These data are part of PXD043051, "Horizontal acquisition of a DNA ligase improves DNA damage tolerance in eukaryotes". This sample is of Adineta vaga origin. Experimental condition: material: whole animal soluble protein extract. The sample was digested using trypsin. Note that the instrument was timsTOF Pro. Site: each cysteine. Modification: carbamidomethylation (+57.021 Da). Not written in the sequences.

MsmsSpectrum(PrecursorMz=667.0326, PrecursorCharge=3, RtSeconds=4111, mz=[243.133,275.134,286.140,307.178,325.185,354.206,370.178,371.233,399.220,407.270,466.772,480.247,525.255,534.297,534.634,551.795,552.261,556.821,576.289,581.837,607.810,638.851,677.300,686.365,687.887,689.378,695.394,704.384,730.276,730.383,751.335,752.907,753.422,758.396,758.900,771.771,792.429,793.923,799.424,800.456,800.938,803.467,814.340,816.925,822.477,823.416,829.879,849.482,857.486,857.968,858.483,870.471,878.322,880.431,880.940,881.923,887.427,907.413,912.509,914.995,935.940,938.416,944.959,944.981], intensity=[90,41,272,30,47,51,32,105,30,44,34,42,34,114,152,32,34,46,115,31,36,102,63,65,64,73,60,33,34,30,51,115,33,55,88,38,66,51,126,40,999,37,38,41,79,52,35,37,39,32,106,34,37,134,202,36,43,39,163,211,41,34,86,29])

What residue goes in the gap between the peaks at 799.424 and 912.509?
For a gap of 113.085, the match is leucine or isoleucine (L/I), with residue mass 113.084.

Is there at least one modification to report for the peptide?
No, nothing to report.

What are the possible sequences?
GLDIPNINHIIHYQVPR
Confidence: 0.99
Also possible: -

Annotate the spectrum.
286.140: b3, 371.233: a4, 399.220: b4, 576.289: internal PNINH, 581.837: y9^2, 638.851: y10^2, 689.378: internal PNINHI, 695.394: y11^2, 792.429: y13-17^2, 799.424: y6, 800.938: y13^2, 857.486: y14^2, 912.509: y7, 914.995: y15^2

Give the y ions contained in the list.
y6, y7, y9, y10, y11, y13, y14 and y15.

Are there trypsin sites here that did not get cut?
No site was missed.